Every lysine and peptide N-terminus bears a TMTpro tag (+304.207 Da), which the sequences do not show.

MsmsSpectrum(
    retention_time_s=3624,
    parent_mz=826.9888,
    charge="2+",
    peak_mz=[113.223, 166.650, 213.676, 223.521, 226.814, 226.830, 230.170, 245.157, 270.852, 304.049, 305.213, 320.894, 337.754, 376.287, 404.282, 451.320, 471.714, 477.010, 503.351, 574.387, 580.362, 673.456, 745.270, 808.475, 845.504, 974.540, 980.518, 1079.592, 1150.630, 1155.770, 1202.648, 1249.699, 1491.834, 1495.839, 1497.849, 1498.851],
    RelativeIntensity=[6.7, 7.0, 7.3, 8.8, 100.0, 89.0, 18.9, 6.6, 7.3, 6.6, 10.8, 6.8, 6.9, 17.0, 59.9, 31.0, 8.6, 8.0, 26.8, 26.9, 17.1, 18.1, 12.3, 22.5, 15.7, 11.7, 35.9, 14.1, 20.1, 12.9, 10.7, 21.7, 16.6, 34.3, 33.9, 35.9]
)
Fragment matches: b1 404.282, y6 980.518, y1 451.320, b3 574.387, b2 503.351, y4 808.475, y9 1249.699, y8 1150.630, b4 673.456, y2 580.362, a1 376.287, b6 845.504, y7 1079.592, b7 974.540, intact tag 305.213, b9 1202.648
Peptide call: VVAVGDQ[+0.9840]VEK
ID confidence: secure, 99%
Chemical formula: C61[13C]14H127N13[15N]4O23
Calculated mass: 1651.9642 Da
Matched intensity: 45%
Neutral mass: 1651.963 Da
Order not fixed by the main ion series: G5-D6

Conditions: Digestion enzyme: trypsin. Source instrument: Orbitrap Fusion Lumos.